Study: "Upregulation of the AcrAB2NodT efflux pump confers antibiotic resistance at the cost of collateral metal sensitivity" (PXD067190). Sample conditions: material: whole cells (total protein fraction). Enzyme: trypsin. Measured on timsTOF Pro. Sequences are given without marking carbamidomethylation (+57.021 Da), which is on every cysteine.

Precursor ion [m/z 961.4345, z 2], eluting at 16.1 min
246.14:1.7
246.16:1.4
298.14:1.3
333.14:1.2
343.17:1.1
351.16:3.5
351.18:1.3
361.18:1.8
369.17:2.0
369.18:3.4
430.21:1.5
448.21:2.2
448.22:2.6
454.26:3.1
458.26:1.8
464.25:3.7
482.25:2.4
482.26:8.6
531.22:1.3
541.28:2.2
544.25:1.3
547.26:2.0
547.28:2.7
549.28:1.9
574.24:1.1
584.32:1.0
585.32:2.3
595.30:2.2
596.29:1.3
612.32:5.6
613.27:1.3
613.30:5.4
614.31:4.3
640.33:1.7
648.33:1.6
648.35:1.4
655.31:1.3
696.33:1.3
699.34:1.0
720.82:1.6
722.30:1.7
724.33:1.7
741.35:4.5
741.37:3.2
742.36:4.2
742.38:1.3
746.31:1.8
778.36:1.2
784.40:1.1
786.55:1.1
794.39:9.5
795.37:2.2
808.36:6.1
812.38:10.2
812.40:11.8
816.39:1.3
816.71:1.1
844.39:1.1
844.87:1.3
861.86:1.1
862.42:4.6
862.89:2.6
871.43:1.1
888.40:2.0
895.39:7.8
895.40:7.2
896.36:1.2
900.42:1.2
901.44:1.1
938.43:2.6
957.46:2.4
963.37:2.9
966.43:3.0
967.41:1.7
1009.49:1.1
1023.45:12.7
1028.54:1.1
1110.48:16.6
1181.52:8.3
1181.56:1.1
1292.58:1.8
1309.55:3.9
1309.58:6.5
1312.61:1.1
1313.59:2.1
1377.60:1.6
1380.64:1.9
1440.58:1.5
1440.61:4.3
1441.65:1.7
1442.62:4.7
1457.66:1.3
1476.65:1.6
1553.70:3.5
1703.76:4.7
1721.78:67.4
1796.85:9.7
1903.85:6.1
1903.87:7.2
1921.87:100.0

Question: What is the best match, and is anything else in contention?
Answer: EAPAIMQASGASCTVSDAR (prob. 98%)

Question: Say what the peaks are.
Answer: 246.16 -> y_2, 298.14 -> b_3, 343.17 -> y_3-18, 361.18 -> y_3, 369.17 -> b_4, 430.21 -> y_4-18, 448.22 -> y_4, 454.26 -> a_5, 464.25 -> b_5-18, 482.26 -> b_5, 541.28 -> int(PAIMQ), 547.28 -> y_5, 595.30 -> b_6-18, 612.32 -> int(PAIMQA), 613.30 -> b_6, 648.33 -> y_6, 655.31 -> y_13^2, 720.82 -> y_14^2, 724.33 -> b_7-17, 741.37 -> b_7, 784.40 -> a_8, 794.39 -> b_8-18, 795.37 -> b_8-17, 808.36 -> y_7, 812.40 -> b_8, 888.40 -> y_18-17^2, 895.40 -> y_8, 938.43 -> b_10-18, 966.43 -> y_9, 1009.49 -> b_11-18, 1023.45 -> y_10, 1110.48 -> y_11, 1181.52 -> y_12, 1292.58 -> y_13-17, 1309.58 -> y_13, 1440.61 -> y_14, 1457.66 -> b_15-17, 1553.70 -> y_15, 1703.76 -> y_17-18, 1721.78 -> y_17, 1921.87 -> prec

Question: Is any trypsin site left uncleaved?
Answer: There are none.

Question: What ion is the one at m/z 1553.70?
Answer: Assignment for m/z 1553.70: y_15, i.e. the last 15 residues (IMQASGASCTVSDAR), charge 1+.

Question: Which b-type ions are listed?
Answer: b3, b4, b5, b6, b7 and b8.

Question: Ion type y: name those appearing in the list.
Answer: y2, y3, y4, y5, y6, y7, y8, y9, y10, y11, y12, y13, y14, y15 and y17.